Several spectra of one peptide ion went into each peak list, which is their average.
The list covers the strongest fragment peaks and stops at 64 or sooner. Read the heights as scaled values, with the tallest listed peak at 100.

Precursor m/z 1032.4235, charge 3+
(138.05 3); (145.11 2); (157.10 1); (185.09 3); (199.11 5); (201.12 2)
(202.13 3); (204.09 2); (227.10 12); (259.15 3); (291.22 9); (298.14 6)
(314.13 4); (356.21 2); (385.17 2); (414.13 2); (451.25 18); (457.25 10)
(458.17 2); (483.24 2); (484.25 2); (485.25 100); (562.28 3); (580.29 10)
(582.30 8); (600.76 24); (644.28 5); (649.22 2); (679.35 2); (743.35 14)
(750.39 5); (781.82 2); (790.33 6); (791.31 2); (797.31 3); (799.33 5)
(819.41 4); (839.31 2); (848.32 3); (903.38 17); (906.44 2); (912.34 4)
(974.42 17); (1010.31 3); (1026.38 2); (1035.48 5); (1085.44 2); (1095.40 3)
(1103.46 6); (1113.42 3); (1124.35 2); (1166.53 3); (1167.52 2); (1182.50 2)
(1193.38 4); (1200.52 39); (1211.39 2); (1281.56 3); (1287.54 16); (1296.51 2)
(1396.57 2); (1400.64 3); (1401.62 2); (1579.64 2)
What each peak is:
y1	291.22
y2	451.25
y3	580.29
y4	743.35
y5	903.38
y6	974.42
y7	1103.46
y8	1200.52
y8++	600.76
y9	1287.54
y9++	644.28
y10	1400.64
b1	202.13
b2	259.15
b3	356.21
b4	485.25
b5	582.30
b6	679.35
b7	750.39
y3-H2O	562.28
y8-H2O	1182.50
b8-H3PO4	819.41
b9-H3PO4	906.44
b10-H3PO4	1035.48
b11-H3PO4	1166.53
b12-H3PO4	1281.56
a4	457.25
int. SP-CO	157.10
int. SP	185.09
int. PE-CO	199.11
int. SL	201.12
int. PE	227.10
int. PEA	298.14
int. SPE	314.13
int. SPEA	385.17
int. PEAC(cam)	458.17
int. PPAS(ph)SE	649.22
intact tag	145.11
b11-H3PO4 iso1	1167.52
y10 iso1	1401.62
Peptide candidates:
1. (itraq4)-GGPEPPAS(ph)SEMDDNSLSPEAC(cam)YEC(cam)K(itraq4): 70%
2. (itraq4)-GGPEPPASS(ph)EMDDNSLSPEAC(cam)YEC(cam)K(itraq4): 30%
The doubt is over which residue is modified.

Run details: The sample originates from Mus musculus. Fragment ions were generated by HCD.